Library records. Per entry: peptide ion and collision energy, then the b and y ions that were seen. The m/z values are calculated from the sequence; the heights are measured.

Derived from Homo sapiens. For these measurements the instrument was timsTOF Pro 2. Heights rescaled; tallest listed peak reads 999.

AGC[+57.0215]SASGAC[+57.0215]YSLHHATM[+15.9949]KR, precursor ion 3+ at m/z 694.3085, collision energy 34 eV
289.096	281	b3+
447.166	155	b5+
548.788	999	y9++
759.393	310	y6+
817.880	577	y14++
896.914	141	y16++

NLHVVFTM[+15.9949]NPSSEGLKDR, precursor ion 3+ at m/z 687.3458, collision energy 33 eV
290.146	333	y2+
294.677	371	y5++
365.193	711	b3+
406.227	320	b7++
418.241	256	y3+
446.230	224	y8++
464.262	218	b4+
479.744	365	b8++
494.757	999	y9++
531.325	519	y4+
536.766	474	b9++
563.330	141	b5+
585.292	250	b10++
588.346	166	y5+
675.820	717	y12++
710.398	77	b6+
717.389	135	y6+
749.354	218	y13++
798.888	135	y14++
804.421	141	y7+
811.446	70	b7+
891.453	128	y8+
916.952	154	y16++
958.482	70	b8+
988.506	448	y9+
1072.524	141	b9+
1472.684	192	b13+
1497.700	410	y13+

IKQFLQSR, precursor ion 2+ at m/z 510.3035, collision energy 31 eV
262.151	226	y2+
370.245	297	b3+
390.210	107	y3+
503.294	329	y4+
650.362	575	y5+
778.421	999	y6+
906.516	194	y7+

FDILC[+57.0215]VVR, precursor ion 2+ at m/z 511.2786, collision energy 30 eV
263.103	194	b2+
274.187	135	y2+
373.256	162	y3+
376.187	405	b3+
533.286	502	y4+
646.370	999	y5+
759.455	324	y6+
874.482	189	y7+

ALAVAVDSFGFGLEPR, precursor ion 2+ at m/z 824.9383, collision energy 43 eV
256.166	921	b3+
272.172	999	y2+
355.234	403	b4+
401.214	367	y3+
426.271	692	b5+
514.298	518	y4+
525.340	247	b6+
571.320	933	y5+
640.366	265	b7+
718.388	361	y6+
727.398	132	b8+
775.410	692	y7+
922.478	433	y8+
931.488	319	b10+
1009.510	981	y9+
1124.537	301	y10+
1223.605	463	y11+
1294.643	500	y12+
1377.705	66	b14+
1393.711	138	y13+
1464.748	60	y14+
1474.758	271	b15+

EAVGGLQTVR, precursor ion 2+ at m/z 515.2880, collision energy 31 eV
375.235	508	y3+
503.294	606	y4+
616.378	410	y5+
673.399	557	y6+
730.421	999	y7+
829.489	262	y8+

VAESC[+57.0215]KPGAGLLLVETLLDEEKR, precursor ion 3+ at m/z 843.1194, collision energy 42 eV
281.153	385	y4++
300.155	999	b3+
303.214	172	y2+
387.187	385	b4+
432.257	213	y3+
450.716	221	b9++
451.751	459	y7++
479.227	467	b10++
502.275	532	y8++
535.769	393	b11++
547.218	90	b5+
561.299	401	y4+
566.796	418	y9++
592.311	287	b12++
616.330	246	y10++
648.853	778	b13++
675.313	82	b6+
676.326	360	y5+
698.387	213	b14++
729.414	311	y12++
762.908	237	b15++
789.410	410	y6+
878.496	205	y16++
900.424	393	b9+
902.494	328	y7+
927.023	229	y17++
957.446	450	b10+
991.070	319	y18++
1003.542	82	y8+
1070.530	336	b11+
1114.601	328	y20++
1132.584	679	y9+
1179.123	197	y21++
1183.614	369	b12+
1231.653	385	y10+
1296.698	401	b13+
1344.737	98	y11+
1395.766	221	b14+
1457.821	246	y12+

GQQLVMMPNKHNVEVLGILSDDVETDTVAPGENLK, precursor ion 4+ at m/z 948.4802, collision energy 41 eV
374.240	164	y3+
427.230	209	b4+
464.759	236	y9++
522.272	64	y10++
526.298	259	b5+
560.304	114	y5+
657.339	218	b6+
657.357	999	y6+
689.840	150	b12++
728.394	586	y7+
739.374	254	b13++
788.379	86	b7+
803.895	218	b14++
827.462	59	y8+
909.971	50	b16++
928.510	164	y9+
938.482	136	b17++
995.024	204	b18++
999.475	227	b9+
1043.531	100	y20++
1043.537	114	y10+
1051.566	268	b19++
1095.082	104	b20++
1144.584	164	y11+
1210.109	309	b22++
1259.643	109	b23++
1264.629	50	b11+
1273.627	159	y12+
1324.165	195	b24++
1374.688	245	b25++
1432.202	318	b26++
1567.778	50	b29++

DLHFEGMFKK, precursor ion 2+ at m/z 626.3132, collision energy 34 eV
366.177	642	b3+
513.246	999	b4+
610.338	143	y5+
642.288	500	b5+
699.310	571	b6+
739.381	464	y6+
830.350	416	b7+
886.449	250	y7+
977.419	820	b8+
1105.514	309	b9+

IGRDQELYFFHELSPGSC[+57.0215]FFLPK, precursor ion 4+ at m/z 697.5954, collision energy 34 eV
350.175	999	b6++
357.250	569	y3+
442.241	611	b4+
488.248	347	b8++
504.318	389	y4+
526.765	680	y9++
651.386	555	y5+
691.345	153	y12++
699.342	361	b6+
703.846	652	b11++
759.874	166	y13++
768.367	819	b12++
811.417	180	y6+
812.426	291	b7+
824.910	361	b13++
868.426	624	b14++
945.463	347	b16++
955.471	139	y8+
975.489	194	b8+
1052.523	874	y9+
1122.558	153	b9+
1518.741	458	y13+